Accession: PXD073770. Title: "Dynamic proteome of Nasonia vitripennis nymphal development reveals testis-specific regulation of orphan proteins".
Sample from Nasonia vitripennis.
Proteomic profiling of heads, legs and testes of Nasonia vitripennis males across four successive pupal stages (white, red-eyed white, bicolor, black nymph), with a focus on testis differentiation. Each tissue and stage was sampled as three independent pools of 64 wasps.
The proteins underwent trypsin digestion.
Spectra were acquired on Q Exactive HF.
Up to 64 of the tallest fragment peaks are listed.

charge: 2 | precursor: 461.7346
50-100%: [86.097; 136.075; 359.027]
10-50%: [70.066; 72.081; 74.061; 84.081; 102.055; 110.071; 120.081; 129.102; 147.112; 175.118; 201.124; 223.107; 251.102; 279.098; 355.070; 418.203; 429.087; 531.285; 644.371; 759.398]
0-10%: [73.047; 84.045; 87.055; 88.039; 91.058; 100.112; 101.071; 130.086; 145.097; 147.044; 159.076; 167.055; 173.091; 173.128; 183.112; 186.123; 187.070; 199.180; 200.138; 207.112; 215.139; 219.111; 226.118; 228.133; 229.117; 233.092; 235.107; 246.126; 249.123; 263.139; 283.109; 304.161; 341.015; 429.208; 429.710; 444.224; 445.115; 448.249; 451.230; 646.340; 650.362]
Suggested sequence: YDLINER
P(correct): 99%
Runners-up: nothing close
Formula: C40H63N11O14
Explained intensity: 41%
Source protein: Dynein regulatory complex protein 1 (A0A7M7PZB5)
Measured neutral mass: 921.455 Da
Order not fixed by the main ion series: none
Interpreted peaks: y1 at 175.118; y2 at 304.161; y3 at 418.203; y4 at 531.285; y5 at 644.371; y6 at 759.398; b2 at 279.098; a2 at 251.102; immonium E-H2O at 84.045; immonium L/I at 86.097; immonium N at 87.055; immonium D at 88.039; immonium E at 102.055; immonium Y at 136.075